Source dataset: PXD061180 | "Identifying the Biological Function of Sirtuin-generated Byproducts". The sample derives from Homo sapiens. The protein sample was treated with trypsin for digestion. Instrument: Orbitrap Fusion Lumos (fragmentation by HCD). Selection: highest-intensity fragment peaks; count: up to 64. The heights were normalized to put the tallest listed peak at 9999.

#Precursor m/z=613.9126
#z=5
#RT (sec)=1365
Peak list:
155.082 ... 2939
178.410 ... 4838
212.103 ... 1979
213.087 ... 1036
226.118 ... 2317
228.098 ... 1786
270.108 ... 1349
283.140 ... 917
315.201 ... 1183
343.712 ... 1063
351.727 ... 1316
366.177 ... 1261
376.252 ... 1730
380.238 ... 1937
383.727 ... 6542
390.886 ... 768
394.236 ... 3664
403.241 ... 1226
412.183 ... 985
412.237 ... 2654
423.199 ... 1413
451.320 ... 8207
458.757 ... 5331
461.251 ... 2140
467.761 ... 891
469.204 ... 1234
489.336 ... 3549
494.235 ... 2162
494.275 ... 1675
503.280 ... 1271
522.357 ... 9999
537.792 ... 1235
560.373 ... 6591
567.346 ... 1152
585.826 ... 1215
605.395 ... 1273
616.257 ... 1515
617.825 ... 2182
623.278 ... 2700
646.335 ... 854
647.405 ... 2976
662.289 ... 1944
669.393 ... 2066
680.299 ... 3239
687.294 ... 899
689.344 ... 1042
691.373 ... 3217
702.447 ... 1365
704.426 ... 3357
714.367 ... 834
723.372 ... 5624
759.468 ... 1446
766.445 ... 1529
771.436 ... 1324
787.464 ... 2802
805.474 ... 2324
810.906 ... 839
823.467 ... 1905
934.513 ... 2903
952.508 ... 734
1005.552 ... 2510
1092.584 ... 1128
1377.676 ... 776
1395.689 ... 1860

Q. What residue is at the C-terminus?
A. K, that is, lysine.

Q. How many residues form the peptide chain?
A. 28 amino acid residues.

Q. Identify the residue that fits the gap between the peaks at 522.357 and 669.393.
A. They sit 147.036 apart, and that matches methionine (M) with oxidation (residue mass 147.035).

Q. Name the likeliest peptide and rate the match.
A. (tmtpro)-ALASGTEASSTDPGAPGGPGGAEGPM(ox)AK(tmtpro) (confidence 0.99)

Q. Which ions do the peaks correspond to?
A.
m/z 155.082: int(PG)
m/z 212.103: int(PGG)
m/z 213.087: int(DP)
m/z 226.118: int(PGA)
m/z 270.108: int(DPG)
m/z 283.140: int(GAPG)
m/z 351.727: y4-CH4SO++
m/z 366.177: int(PGGPG)
m/z 376.252: b1+
m/z 380.238: y5-CH4SO++
m/z 383.727: y4++
m/z 412.183: int(PGGAE)
m/z 412.237: y5++
m/z 423.199: int(PGGPGG)
m/z 451.320: y1+
m/z 469.204: int(PGGAEG)
m/z 489.336: b2+
m/z 522.357: y2+
m/z 560.373: b3+
m/z 585.826: y10-CH4SO++
m/z 605.395: y3-CH4SO+
m/z 617.825: y10++
m/z 646.335: y11++
m/z 647.405: b4+
m/z 669.393: y3+
m/z 691.373: y13-CH4SO++
m/z 702.447: y4-CH4SO+
m/z 704.426: b5+
m/z 714.367: y13-H2O++
m/z 723.372: y13++
m/z 759.468: y5-CH4SO+
m/z 766.445: y4+
m/z 787.464: b6-H2O+
m/z 805.474: b6+
m/z 823.467: y5+
m/z 934.513: b7+
m/z 952.508: y6+
m/z 1005.552: b8+
m/z 1092.584: b9+
m/z 1377.676: b12-H2O+
m/z 1395.689: b12+

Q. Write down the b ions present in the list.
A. b1, b2, b3, b4, b5, b6, b7, b8, b9 and b12.

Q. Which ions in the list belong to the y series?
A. y1, y2, y3, y4, y5, y6, y10, y11 and y13.

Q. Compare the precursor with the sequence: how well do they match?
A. Calculation gives m/z 613.9126, hence an error of -0.1 ppm.